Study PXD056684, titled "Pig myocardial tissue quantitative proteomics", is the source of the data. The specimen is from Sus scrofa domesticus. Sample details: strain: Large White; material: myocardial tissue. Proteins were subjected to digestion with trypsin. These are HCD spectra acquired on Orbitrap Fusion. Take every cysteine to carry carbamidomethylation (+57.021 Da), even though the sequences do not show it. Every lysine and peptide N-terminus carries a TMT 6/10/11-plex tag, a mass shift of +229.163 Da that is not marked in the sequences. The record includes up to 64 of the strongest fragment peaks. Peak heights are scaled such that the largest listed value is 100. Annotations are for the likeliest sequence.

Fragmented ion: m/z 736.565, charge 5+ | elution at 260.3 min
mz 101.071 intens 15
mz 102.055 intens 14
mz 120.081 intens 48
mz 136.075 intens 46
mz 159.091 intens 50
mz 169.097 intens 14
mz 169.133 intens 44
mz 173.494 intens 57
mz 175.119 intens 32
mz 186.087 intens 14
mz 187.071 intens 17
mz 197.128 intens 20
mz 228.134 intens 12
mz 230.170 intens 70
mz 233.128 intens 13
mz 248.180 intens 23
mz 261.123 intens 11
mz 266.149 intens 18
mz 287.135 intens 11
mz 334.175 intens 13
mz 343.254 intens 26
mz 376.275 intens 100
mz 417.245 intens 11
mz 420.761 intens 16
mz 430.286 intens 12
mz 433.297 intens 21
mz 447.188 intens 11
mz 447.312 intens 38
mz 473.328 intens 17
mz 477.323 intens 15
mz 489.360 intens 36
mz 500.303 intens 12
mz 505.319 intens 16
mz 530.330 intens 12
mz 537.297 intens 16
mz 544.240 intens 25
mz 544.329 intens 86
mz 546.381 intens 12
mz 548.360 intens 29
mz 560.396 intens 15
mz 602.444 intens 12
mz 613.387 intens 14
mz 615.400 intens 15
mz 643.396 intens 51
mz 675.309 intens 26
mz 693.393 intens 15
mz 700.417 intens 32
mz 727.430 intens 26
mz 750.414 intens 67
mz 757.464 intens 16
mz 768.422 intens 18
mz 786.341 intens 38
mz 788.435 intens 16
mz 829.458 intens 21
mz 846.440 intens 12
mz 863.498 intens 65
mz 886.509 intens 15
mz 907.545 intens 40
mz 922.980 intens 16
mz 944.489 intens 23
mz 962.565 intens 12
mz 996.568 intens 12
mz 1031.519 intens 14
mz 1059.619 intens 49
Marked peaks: 101.07 -> Q immonium; 102.06 -> E immonium; 136.08 -> Y immonium; 159.09 -> W immonium; 175.12 -> y1; 230.17 -> whole tag; 266.15 -> PPA internal; 287.14 -> y2-NH3; 334.18 -> LGY internal; 343.25 -> b1; 417.25 -> y3; 430.29 -> b2; 447.19 -> PAYD internal; 530.33 -> y4; 544.24 -> PPAYD internal; 544.33 -> b3; 615.40 -> a4; 643.40 -> b4; 693.39 -> y5; 700.42 -> b5; 750.41 -> y6; 829.46 -> b6; 863.50 -> y7; 922.98 -> y17²⁺; 944.49 -> b7; 962.57 -> y8; 1031.52 -> b8; 1059.62 -> y9
What it could be:
1. ISNVGEDSCTVQWEPPAYDGGQPVLGYILER	99%
Modified residues: only the fixed ones | Chemical formula: C160[13C]4H249N40[15N]O53S | Matched intensity: 49%